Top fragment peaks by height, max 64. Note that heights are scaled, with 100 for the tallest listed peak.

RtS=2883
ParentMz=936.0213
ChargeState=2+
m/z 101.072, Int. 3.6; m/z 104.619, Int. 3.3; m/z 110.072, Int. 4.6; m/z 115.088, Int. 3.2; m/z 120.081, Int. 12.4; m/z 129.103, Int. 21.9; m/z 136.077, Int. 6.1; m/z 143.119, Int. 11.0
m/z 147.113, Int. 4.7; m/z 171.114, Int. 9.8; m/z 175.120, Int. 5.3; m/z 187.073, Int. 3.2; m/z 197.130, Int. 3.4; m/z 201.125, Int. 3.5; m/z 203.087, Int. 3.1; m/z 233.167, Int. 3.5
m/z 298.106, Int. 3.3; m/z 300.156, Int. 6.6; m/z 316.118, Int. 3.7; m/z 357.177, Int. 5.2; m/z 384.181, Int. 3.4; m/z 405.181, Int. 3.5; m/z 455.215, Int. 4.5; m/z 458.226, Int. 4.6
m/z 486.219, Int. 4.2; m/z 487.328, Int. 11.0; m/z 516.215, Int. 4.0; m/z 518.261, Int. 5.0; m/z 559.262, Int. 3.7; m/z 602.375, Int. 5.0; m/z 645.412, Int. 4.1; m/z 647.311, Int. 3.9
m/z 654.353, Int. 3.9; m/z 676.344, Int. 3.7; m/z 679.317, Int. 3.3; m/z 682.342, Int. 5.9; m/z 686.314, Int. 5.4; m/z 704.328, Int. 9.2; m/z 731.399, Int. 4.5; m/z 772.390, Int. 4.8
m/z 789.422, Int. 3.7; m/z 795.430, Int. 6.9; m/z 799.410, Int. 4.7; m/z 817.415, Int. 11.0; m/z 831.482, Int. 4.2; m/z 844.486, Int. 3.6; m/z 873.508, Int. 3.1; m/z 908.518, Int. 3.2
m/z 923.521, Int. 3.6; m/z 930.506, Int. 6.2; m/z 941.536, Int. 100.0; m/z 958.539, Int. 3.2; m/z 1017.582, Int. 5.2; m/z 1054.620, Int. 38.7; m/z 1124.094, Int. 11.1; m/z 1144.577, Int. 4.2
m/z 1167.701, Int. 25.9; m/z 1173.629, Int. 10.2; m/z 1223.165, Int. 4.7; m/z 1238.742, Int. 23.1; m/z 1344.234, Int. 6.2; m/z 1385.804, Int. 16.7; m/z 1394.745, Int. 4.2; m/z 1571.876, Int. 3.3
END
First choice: GLEGEFALLPLEDGGLLK - confident
Modified residues: none
Theoretical neutral mass: 1870.0088 Da
Precursor error: +10.3 ppm
Share of listed intensity explained: 70%
Precursor neutral mass: 1870.028 Da
Fragment assignments: 120.081 is imm. F; 129.103 is y1-H2O; 143.119 is a2; 147.113 is y1; 171.114 is b2; 187.073 is internal EG; 298.106 is internal EGE-H2O; 300.156 is b3; 316.118 is internal EGE; 357.177 is b4; 405.181 is internal GEFA; 455.215 is internal PLED; 458.226 is a5; 486.219 is b5; 487.328 is y5; 686.314 is b7-H2O; 704.328 is b7; 731.399 is y7; 789.422 is a8; 799.410 is b8-H2O; 817.415 is b8; 844.486 is y8; 923.521 is y9-H2O; 930.506 is b9; 941.536 is y9; 1054.620 is y10; 1167.701 is y11; 1238.742 is y12; 1385.804 is y13; 1571.876 is y15

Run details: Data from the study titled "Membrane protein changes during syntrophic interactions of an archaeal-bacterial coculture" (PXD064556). Species listed for the study: Nitratidesulfovibrio vulgaris str. Hildenborough and Methanococcus maripaludis S2. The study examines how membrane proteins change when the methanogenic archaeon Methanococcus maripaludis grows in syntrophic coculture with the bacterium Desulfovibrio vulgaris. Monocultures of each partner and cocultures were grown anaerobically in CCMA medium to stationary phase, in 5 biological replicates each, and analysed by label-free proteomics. Sample details: material: whole cells; medium: CCMA medium, anaerobic, 37 °C; time: stationary phase. The peptides come from proteins digested with trypsin. Which instrument and fragmentation? Orbitrap Exploris 480 and HCD.